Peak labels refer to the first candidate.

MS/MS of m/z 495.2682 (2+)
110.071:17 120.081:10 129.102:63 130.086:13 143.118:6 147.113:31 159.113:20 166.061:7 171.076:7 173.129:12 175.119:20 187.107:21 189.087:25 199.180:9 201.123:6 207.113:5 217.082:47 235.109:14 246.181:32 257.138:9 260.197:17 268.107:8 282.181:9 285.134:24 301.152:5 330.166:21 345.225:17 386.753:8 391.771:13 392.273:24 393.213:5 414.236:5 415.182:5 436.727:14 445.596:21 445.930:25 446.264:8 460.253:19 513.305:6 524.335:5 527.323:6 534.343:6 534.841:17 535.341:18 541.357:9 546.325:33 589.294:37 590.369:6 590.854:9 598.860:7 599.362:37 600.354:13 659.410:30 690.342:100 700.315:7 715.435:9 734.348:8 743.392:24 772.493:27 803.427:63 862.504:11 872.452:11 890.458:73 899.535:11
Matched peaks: a2 at 159.113; y1 at 175.119; b2 at 187.107; b3-H2O at 282.181; y3 at 345.225; y7-H2O++ at 393.213; int. EDAV at 415.182; y8-H2O++ at 436.727; y4 at 460.253; y5 at 589.294; y6 at 690.342; y7 at 803.427; y8-H2O at 872.452; y8 at 890.458
ID: VSLTEDAVR
Reliability: very high, 99%
Mods: none
Chemical formula: C41H72N12O16
Precursor error: +3.0 ppm
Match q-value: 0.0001
Residues the ladder does not order: A7-V8

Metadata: Source species: Akkermansia muciniphila ATCC BAA-835. Recorded for this sample: strain: MucT (ATCC BAA-835); material: cells; medium: basal medium; treatment: vehicle control; time: 12 h. Protease for the digest: trypsin. Tandem mass spectra were obtained on Orbitrap Exploris 480 by means of HCD fragmentation.